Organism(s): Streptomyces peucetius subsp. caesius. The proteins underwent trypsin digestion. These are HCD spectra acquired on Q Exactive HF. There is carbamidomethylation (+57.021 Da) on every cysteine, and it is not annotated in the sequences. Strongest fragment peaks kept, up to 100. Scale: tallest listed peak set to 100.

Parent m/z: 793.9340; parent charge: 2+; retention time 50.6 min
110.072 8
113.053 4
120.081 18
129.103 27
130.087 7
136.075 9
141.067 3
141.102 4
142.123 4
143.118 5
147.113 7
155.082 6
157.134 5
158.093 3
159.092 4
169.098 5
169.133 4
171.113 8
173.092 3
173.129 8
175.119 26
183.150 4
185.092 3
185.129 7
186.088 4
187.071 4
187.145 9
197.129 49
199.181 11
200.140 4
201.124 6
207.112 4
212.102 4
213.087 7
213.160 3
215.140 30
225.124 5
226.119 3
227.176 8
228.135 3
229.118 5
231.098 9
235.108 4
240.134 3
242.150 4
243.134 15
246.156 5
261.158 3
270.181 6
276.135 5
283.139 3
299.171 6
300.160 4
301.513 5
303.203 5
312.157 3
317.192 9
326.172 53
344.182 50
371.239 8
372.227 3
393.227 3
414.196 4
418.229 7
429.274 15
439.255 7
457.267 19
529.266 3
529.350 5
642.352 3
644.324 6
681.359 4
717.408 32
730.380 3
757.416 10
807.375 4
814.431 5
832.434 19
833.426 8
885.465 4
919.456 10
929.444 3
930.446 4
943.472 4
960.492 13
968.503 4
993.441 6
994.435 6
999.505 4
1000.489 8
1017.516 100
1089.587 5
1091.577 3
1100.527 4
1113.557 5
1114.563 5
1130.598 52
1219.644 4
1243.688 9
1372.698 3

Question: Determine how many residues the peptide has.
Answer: A total of 15 residues.

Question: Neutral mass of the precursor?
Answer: Using (m/z − 1.00728) × 2, the mass is 1585.853 Da.

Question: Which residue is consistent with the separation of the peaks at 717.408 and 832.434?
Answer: Delta = 115.026; match: aspartate (D) (residue mass 115.027).

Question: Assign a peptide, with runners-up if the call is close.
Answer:
1) LTEIIGQDGMVLAAR (near certain, 99%)

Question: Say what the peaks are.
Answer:
143.118,internal IG-CO
157.134,internal LA-CO
158.093,y1-NH3
171.113,internal IG
175.119,y1
185.129,internal LA
186.088,internal GQ
187.145,a2
197.129,b2-H2O
199.181,internal II-CO
213.087,internal TE-H2O
213.160,internal VL
215.140,b2
225.124,internal EI-H2O
227.176,internal II
231.098,internal TE
243.134,internal EI
246.156,y2
299.171,internal IGQ
317.192,y3
326.172,b3-H2O
344.182,b3
414.196,internal IGQD
429.274,a4
439.255,b4-H2O
457.267,b4
529.350,y5
717.408,y7
814.431,y8-H2O
832.434,y8
943.472,y9-NH3
960.492,y9
999.505,y10-H2O
1000.489,y10-NH3
1017.516,y10
1130.598,y11
1243.688,y12

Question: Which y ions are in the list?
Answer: y1, y2, y3, y5, y7, y8, y9, y10, y11 and y12.